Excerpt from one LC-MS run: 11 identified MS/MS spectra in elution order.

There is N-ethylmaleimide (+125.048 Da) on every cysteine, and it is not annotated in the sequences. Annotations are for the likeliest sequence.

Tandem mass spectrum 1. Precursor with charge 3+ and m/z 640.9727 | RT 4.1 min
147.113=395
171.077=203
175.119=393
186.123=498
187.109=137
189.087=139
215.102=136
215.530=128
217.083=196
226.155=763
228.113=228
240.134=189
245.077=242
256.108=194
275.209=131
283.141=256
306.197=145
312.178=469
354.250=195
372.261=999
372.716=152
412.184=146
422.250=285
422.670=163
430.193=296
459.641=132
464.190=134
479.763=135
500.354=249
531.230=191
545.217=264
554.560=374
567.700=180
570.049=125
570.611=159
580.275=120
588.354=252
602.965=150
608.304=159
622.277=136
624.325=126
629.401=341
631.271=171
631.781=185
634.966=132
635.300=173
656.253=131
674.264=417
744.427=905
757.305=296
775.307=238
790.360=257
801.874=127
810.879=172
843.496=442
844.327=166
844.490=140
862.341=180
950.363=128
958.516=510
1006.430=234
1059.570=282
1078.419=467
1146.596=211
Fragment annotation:
147.113  y1 +K
275.209  y2 +K
372.261  y3 +P
500.354  y4 +K
629.401  y5 +E
744.427  y6 +D
372.716  y6²⁺
843.496  y7 +V
422.250  y7²⁺
958.516  y8 +D
479.763  y8²⁺
1059.570  y9 +T
1146.596  y10 +S
624.325  y11²⁺ +T
810.879  y14²⁺ +EDE
430.193  b4
545.217  b5 +D
674.264  b6 +E
775.307  b7 +T
862.341  b8 +S
1078.419  b10 +TD
354.250  y3-H2O
306.197  y5-H2O²⁺
801.874  y14-H2O²⁺
283.141  b3-H2O
412.184  b4-H2O
656.253  b6-H2O
757.305  b7-H2O
844.327  b8-H2O
422.670  b8-H2O²⁺
634.966  precursor-H2O³⁺
635.300  precursor-NH3³⁺
171.077  int TS-H2O
186.123  int GK
187.109  int DV-CO
189.087  int TS
215.102  int DV
217.083  int TD
226.155  int KP
245.077  int ED
Matches:
* DGKEDETSTDVDEKPKK, high, 99%
Mods: none
Stretches of unproven order: D1-K3

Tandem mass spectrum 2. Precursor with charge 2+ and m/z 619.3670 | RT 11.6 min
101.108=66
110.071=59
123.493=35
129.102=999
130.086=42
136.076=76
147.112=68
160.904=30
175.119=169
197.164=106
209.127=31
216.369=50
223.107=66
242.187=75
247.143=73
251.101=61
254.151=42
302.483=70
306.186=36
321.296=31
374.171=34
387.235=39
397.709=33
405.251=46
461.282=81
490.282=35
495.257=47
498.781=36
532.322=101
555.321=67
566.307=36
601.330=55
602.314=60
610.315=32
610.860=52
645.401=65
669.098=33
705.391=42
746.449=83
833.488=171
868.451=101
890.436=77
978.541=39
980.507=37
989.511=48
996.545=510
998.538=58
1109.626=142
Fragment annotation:
147.112  y1 +K
461.282  y4 +GTR
532.322  y5 +A
645.401  y6 +L
746.449  y7 +T
833.488  y8 +S
996.545  y9 +Y
498.781  y9²⁺
1109.626  y10 +I
555.321  y10²⁺
242.187  b2 +KI
405.251  b3 +Y
129.102  y1-H2O
130.086  y1-NH3
978.541  y9-H2O
387.235  b3-H2O
101.108  a1
610.860  precursor-NH3²⁺
223.107  int YS-CO
251.101  int YS
136.076  imm Y
Matches:
* KIYSTLAGTRK, high, 99%
Mods: none
Stretches of unproven order: G8-R10

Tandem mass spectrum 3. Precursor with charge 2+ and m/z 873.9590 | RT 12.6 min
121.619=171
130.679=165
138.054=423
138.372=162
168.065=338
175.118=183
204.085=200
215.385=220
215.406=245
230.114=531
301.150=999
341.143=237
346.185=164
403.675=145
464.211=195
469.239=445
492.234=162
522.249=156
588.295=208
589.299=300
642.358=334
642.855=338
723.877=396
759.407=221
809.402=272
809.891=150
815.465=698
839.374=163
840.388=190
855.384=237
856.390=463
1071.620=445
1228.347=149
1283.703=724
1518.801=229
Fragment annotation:
815.465  y8
1071.620  y10 +QK
1283.703  y12 +PD
642.358  y12²⁺
723.877  y13²⁺ +Y
759.407  y14²⁺ +A
230.114  b2 +TQ
301.150  b3 +A
464.211  b4 +Y
341.143  int PDQ
469.239  int PDQK
642.855  y12²⁺ M+1
Matches:
* TQAYPDQKPGTSGLRK, fairly high, 90%
Mods: none
Stretches of unproven order: T1-Q2, P5-D6, Q7-K8, P9-K16

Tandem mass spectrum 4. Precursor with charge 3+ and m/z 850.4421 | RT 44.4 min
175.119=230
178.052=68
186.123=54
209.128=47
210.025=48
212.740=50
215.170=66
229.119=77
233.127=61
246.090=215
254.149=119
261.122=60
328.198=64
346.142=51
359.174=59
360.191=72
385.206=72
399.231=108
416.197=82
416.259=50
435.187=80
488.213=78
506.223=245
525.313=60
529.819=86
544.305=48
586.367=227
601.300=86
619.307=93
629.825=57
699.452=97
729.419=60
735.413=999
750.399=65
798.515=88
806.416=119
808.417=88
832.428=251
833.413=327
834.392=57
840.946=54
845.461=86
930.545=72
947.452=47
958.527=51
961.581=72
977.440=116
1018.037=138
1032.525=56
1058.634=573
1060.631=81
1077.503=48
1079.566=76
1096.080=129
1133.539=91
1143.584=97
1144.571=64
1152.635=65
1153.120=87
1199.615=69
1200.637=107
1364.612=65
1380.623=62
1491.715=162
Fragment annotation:
586.367  y5
699.452  y6 +L
798.515  y7 +V
961.581  y8 +Y
1058.634  y9 +P
529.819  y9²⁺
1018.037  y18²⁺
1096.080  y20²⁺ +GV
1152.635  y21²⁺ +L
246.090  b2 +MN
359.174  b3 +L
416.197  b4 +G
1077.503  b10
1491.715  b14
1200.637  y22-H2O²⁺
360.191  int PYV
Matches:
* MNLGVGAYRDDNGKPYVLPSVRK, fairly high, 90%
Mods: none
Stretches of unproven order: M1-N2, G6-D10, D11-K14, P19-K23

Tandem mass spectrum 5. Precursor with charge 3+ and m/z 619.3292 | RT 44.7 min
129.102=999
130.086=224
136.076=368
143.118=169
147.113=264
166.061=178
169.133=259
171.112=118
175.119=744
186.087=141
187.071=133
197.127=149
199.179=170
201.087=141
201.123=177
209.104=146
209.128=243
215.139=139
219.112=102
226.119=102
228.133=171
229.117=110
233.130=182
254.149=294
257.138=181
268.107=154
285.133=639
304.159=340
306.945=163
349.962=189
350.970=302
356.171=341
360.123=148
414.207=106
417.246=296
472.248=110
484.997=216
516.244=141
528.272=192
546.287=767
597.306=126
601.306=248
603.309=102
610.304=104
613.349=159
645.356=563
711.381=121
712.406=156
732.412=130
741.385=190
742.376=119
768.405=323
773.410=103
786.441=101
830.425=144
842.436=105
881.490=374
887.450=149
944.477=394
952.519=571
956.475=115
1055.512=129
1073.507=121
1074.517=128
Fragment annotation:
175.119  y1 +R
304.159  y2 +E
417.246  y3 +L
209.128  y3²⁺
546.287  y4 +E
645.356  y5 +V
773.410  y6 +Q
830.425  y7 +G
887.450  y8 +G
944.477  y9 +G
1073.507  y10 +E
613.349  b5
528.272  y4-H2O
1055.512  y10-H2O
597.306  b12-H2O²⁺
711.381  b14-H2O²⁺
768.405  b15-NH3²⁺
1074.517  y10 M+1
Matches:
* LKELEVAEGGGQVELER, high, 99%
Mods: none
Stretches of unproven order: L1-E5, V6-A7

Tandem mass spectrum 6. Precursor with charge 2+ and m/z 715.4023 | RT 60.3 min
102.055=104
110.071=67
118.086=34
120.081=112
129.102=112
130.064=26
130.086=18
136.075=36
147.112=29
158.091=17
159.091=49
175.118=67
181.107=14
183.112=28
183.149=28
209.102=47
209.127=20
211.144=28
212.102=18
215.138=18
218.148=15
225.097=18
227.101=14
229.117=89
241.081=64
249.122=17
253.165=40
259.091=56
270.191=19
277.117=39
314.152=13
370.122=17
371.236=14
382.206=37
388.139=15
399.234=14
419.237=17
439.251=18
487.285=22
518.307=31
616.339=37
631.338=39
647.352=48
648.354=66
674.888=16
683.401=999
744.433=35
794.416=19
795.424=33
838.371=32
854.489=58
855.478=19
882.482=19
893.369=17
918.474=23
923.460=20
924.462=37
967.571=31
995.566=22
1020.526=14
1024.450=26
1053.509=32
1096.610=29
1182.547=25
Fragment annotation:
175.118  y1 +R
918.474  y7
270.191  b2 +LR
399.234  b3 +E
882.482  b7
995.566  b8 +I
158.091  y1-NH3
1096.610  y9-CH4SO
253.165  b2-NH3
382.206  b3-NH3
371.236  a3
854.489  a7
967.571  a8
683.401  precursor-CH4SO²⁺
102.055  imm E
159.091  imm W
Matches:
* LRELPSWILM(ox)R, fairly high, 90%
Mods: oxidation on M10
Stretches of unproven order: L1-R2, P5-W7, L9-M10
Another precursor seems to contribute: HAPLVEFEEEEV, charge 2, m/z 714.34; its peaks: y1 118.086, b2 209.102, b4 419.237, b5 518.307, b6 647.352, b7 794.416, b8 923.460

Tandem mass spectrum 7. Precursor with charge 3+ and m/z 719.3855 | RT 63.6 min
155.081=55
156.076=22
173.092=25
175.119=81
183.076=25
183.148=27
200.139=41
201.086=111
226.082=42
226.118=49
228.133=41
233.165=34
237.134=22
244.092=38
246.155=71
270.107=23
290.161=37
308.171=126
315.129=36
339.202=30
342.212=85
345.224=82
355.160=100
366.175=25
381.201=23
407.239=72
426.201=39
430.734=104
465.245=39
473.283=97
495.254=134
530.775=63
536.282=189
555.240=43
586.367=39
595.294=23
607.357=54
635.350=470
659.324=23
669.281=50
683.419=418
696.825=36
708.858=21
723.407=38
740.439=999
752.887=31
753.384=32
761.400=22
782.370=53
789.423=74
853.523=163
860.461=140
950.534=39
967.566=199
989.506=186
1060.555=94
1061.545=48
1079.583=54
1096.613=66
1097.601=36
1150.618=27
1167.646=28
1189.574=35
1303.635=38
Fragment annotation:
175.119  y1 +R
246.155  y2 +A
345.224  y3 +V
473.283  y4 +Q
586.367  y5 +L
683.419  y6 +P
342.212  y6²⁺
740.439  y7 +G
853.523  y8 +L
967.566  y9 +N
1096.613  y10 +E
1167.646  y11 +A
761.400  y15²⁺
308.171  b3 +GIH
407.239  b4 +V
536.282  b5 +E
635.350  b6 +V
789.423  b8 +PG
860.461  b9 +A
430.734  b9²⁺
989.506  b10 +E
495.254  b10²⁺
530.775  b11²⁺ +A
1189.574  b12 +E
595.294  b12²⁺
1303.635  b13 +N
708.858  b14²⁺ +L
723.407  y7-NH3
950.534  y9-NH3
1079.583  y10-NH3
1150.618  y11-NH3
752.887  y15-NH3²⁺
290.161  b3-H2O
607.357  a6
155.081  int PG
173.092  int AE-CO
183.076  int AE-H2O
200.139  int NL-CO
201.086  int AE
226.082  int EN-H2O
226.118  int PGA
228.133  int NL
237.134  int HV
244.092  int EN
315.129  int AEN
339.202  int PLQ
355.160  int PGAE
366.175  int HVE
465.245  int HVEV
555.240  int PGAEAE
753.384  y15-NH3²⁺ M+1
Matches:
* GIHVEVPGAEAENLGPLQVAR, high, 99%
Mods: none
Stretches of unproven order: G1-H3, P7-G8

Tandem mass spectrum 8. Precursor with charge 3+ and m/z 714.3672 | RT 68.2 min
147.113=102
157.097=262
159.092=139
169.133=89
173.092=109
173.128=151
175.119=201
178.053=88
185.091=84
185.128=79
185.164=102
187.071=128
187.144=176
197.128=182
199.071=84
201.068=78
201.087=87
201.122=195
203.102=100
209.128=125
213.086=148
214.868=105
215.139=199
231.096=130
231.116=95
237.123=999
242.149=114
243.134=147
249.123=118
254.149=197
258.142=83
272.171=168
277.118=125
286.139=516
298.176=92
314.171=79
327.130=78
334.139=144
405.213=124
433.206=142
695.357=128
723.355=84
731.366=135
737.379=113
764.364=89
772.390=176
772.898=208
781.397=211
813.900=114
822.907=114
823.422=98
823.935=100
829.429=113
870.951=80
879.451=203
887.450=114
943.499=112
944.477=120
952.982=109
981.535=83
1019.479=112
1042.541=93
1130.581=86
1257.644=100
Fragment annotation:
237.123  y2 +FA
157.097  b2 +VG
286.139  b3 +E
433.206  b4 +F
1019.479  b10
695.357  b13²⁺ +KLE
781.397  b15²⁺ +AT
952.982  b18²⁺ +ITE
772.390  b15-H2O²⁺
829.429  b16-NH3²⁺
879.451  b17-H2O²⁺
944.477  b18-NH3²⁺
258.142  a3
405.213  a4
314.171  int LEA
334.139  int GEF
772.898  b15-H2O²⁺ M+1
Matches:
* VGEFSGANKEKLEATITEFA, fairly high, 90%
Mods: none
Stretches of unproven order: V1-G2, S5-E10, K11-E13, A14-T15, I16-E18, F19-A20

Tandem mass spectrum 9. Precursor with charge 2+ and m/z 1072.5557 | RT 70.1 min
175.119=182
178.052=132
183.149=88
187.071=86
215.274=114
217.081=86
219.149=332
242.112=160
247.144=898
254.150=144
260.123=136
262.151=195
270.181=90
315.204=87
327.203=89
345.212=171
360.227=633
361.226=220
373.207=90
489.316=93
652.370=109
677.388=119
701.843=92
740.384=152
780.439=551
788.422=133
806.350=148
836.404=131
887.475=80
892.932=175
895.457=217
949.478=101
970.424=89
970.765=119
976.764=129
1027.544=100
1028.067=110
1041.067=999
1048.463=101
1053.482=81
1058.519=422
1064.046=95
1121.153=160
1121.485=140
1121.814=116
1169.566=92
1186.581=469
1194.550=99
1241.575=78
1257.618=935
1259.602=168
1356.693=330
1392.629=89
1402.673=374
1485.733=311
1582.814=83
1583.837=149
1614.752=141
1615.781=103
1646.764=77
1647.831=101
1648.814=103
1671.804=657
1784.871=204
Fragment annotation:
175.119  y1 +R
262.151  y2 +S
361.226  y3 +V
489.316  y4 +K
652.370  y5 +Y
780.439  y7 +GA
895.457  y8 +D
1058.519  y9 +Y
1186.581  y10 +Q
1257.618  y11 +A
1356.693  y12 +V
1485.733  y13 +E
1614.752  y14 +E
1671.804  y15 +G
836.404  y15²⁺
1784.871  y16 +L
892.932  y16²⁺
949.478  y17²⁺ +L
247.144  b2 +VF
360.227  b3 +L
788.422  b7
887.475  b8 +V
1169.566  y10-NH3
219.149  a2
1064.046  precursor-NH3²⁺
187.071  int GE
315.204  int KVS
Matches:
* VFLLGEEVAQYDGAYKVSR, high, 99%
Mods: none
Stretches of unproven order: V1-F2, G13-A14

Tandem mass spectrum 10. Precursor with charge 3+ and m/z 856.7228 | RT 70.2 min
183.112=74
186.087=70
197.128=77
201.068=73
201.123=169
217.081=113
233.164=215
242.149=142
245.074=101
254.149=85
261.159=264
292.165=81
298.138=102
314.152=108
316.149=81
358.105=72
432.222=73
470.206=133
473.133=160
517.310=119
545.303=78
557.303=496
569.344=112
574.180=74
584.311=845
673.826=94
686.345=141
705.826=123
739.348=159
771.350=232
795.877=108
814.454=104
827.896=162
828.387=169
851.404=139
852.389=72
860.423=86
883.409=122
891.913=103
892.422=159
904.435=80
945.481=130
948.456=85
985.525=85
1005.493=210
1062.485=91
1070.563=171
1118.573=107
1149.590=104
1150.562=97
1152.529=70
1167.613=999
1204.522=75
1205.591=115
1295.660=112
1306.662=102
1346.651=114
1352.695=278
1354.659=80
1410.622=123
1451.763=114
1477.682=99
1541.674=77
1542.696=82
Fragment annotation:
557.303  y5
686.345  y6 +E
814.454  y7 +K
945.481  y8 +M
1149.590  y10 +GF
705.826  y13²⁺ +GGM(ox)
1541.674  y14 +M
771.350  y14²⁺
827.896  y15²⁺ +I
891.913  y16²⁺ +Q
948.456  y17²⁺ +I
1062.485  y18²⁺ +C
201.123  b2 +VT
316.149  b3 +D
1346.651  y13-CH4SO
673.826  y13-CH4SO²⁺
1477.682  y14-CH4SO
739.348  y14-CH4SO²⁺
883.409  y16-NH3²⁺
183.112  b2-H2O
298.138  b3-H2O
254.149  int PGV
470.206  int CIQ
473.133  int DEC
574.180  int TDEC
892.422  y16²⁺ M+1
Matches:
* VTDECIQIMGGM(ox)GFMKEPGVER, fairly high, 95%
Mods: oxidation on M12
Stretches of unproven order: V1-T2, G10-M12, G13-F14, P18-R22

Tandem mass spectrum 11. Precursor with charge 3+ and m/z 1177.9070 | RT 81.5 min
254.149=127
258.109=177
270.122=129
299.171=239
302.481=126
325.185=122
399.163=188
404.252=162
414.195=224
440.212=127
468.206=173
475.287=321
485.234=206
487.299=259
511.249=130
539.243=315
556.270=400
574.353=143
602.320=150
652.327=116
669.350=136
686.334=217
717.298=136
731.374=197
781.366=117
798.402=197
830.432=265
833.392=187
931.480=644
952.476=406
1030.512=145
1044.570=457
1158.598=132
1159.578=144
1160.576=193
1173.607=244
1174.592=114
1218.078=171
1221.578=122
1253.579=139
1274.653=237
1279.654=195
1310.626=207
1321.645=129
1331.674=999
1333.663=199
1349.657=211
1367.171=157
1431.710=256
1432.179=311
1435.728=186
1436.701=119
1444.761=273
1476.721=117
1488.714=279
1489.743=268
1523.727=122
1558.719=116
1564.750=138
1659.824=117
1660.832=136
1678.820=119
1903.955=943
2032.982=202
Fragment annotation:
487.299  y4
602.320  y5 +D
731.374  y6 +E
830.432  y7 +V
931.480  y8 +T
1044.570  y9 +I
1173.607  y10 +E
1274.653  y11 +T
1331.674  y12 +G
1444.761  y13 +L
1659.824  y15 +NT
1476.721  y26²⁺
270.122  b2-H2O
399.163  b3-H2O
833.392  b7-H2O
1660.832  y15 M+1
Matches:
* WTEYGLTFTEKWNTDNTLGTEITVEDQLAR, fairly high, 90%
Mods: none
Stretches of unproven order: W1-Y4, G5-D15, N16-T17, Q27-R30
Another precursor seems to contribute: NLADAAIEINADSSLEPELENYKCEVVAGSLK, charge 3, m/z 1177.58; its peaks: b3 299.171, y4 404.252, b4 414.195, y5 475.287, b5 485.234, b6 556.270, y6 574.353, b7 669.350, y12 1435.728, y17 2032.982

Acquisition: Material from Rattus norvegicus was analysed. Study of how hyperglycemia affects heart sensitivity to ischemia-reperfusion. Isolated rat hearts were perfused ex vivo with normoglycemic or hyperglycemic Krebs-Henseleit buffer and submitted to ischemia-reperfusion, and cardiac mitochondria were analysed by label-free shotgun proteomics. Proteins were subjected to digestion with trypsin. The mass spectrometer was Q Exactive HF.